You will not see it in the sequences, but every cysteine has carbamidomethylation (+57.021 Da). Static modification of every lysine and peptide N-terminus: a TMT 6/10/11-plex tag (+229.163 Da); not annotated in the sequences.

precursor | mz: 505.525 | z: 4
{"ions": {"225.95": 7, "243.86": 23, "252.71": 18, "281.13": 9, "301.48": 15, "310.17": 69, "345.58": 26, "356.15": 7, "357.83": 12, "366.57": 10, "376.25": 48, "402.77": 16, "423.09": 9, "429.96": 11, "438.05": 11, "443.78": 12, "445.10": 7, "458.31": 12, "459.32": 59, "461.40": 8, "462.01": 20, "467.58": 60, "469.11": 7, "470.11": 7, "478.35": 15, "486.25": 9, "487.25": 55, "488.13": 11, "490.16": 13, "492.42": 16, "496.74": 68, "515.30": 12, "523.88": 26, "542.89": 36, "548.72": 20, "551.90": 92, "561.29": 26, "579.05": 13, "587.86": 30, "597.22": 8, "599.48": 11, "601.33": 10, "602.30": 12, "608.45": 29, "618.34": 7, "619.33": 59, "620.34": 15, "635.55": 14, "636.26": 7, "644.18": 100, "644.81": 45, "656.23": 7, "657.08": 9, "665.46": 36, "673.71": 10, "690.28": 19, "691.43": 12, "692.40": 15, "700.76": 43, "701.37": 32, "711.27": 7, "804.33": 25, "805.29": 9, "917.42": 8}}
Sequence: MEAENLEQLIDQK, probability 99%
Modifications: only the fixed ones | Chemical formula: C81[13C]8H149N19[15N]2O29S | Matched intensity: 54% | Bonds covered: 11 of 12 | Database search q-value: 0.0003 | Source protein: Laminin subunit gamma-1 (LAMC1, P11047) | Residues: 1291-1303 | Organism: Homo sapiens | Measured neutral mass: 2018.071 Da
Peak annotations: 376.25 (y1), 252.71 (y2++), 619.33 (y3), 310.17 (y3++), 487.25 (y6++), 551.90 (y7++), 608.45 (y8++), 665.46 (y9++), 490.16 (b2), 561.29 (b3), 690.28 (b4), 804.33 (b5), 917.42 (b6), 459.32 (b6++), 523.88 (b7++), 587.86 (b8++), 644.18 (b9++), 700.76 (b10++), 601.33 (y3-H2O), 602.30 (y3-NH3), 620.34 (y3 iso1), 805.29 (b5 iso1)

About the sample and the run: The sample was prepared from Homo sapiens. Protease for the digest: trypsin. Fragmentation was carried out by CID, with Orbitrap Fusion as the instrument. Expect fragment mass errors of up to 0.5 m/z.